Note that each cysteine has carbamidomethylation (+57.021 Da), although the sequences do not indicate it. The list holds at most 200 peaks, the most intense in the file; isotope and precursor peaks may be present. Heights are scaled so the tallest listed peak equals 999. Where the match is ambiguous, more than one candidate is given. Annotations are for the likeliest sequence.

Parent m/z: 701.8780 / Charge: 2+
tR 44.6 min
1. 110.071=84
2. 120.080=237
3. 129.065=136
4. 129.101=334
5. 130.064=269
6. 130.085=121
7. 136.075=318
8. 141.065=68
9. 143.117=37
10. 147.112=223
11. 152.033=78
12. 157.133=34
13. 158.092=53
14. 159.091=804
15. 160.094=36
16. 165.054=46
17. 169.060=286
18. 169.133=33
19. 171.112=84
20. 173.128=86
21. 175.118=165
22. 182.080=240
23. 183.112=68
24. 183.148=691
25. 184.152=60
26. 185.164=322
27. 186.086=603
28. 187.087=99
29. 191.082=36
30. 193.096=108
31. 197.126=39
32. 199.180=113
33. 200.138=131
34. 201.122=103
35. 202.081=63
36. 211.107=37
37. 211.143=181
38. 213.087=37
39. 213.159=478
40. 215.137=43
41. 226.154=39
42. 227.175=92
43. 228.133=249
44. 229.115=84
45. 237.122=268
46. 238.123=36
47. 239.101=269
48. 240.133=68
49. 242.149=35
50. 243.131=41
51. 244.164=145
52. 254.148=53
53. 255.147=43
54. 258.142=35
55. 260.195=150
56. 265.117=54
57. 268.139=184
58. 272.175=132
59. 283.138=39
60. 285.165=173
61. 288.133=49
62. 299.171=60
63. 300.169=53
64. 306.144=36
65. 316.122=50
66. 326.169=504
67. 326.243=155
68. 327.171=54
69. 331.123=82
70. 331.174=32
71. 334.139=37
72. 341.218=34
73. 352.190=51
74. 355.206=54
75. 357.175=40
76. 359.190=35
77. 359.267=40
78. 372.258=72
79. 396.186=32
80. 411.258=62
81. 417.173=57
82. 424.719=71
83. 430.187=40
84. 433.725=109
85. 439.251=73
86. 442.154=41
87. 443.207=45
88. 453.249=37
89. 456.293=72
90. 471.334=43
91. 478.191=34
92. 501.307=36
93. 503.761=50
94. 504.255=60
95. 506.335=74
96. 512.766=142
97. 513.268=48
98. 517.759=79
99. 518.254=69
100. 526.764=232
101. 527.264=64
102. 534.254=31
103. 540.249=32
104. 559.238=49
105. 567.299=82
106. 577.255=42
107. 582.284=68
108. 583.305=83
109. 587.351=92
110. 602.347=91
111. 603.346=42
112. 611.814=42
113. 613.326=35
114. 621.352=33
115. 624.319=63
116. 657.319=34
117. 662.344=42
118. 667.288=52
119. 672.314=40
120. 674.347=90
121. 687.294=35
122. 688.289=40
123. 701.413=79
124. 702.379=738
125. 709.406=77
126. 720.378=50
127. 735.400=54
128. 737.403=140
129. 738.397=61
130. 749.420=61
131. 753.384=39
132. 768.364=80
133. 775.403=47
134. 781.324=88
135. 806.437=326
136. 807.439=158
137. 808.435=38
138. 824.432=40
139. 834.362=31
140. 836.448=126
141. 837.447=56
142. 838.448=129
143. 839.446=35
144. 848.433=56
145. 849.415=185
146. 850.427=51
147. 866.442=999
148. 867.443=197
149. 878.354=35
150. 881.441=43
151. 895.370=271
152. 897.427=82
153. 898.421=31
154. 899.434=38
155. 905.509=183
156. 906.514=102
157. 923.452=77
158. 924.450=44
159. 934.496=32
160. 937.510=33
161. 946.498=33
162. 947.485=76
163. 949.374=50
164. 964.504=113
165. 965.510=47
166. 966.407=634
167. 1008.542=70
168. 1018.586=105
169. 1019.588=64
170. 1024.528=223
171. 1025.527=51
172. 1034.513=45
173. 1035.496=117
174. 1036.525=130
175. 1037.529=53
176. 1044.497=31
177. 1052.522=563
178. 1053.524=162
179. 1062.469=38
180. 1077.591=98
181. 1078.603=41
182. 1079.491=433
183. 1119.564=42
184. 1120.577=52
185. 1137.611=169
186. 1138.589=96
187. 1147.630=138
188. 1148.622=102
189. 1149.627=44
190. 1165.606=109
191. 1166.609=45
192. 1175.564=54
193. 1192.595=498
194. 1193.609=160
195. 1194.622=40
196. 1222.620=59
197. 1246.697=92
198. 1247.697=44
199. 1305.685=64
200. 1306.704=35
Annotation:
147.11  y1 +K
260.20  y2 +I
359.27  y3 +V
506.34  y4 +F
621.35  y5 +D
735.40  y6 +N
836.45  y7 +T
964.50  y8 +Q
1077.59  y9 +I
211.14  b2 +PI
326.17  b3 +D
439.25  b4 +I
897.43  b8
1044.50  b9 +F
129.10  y1-H2O
130.09  y1-NH3
946.50  y8-H2O
947.49  y8-NH3
183.15  a2
411.26  a4
120.08  immonium F
184.15  a2 isotope
327.17  b3 isotope
837.45  y7 isotope
965.51  y8 isotope
1078.60  y9 isotope
What it could be:
1. PIDIQTNDFVIK | 99%
PTMs: none
Chemical formula: C64H103N15O20
Cleavages seen: 10 of 11

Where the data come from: The peptides result from digestion with trypsin. Data were collected with HCD fragmentation on Orbitrap Exploris 480.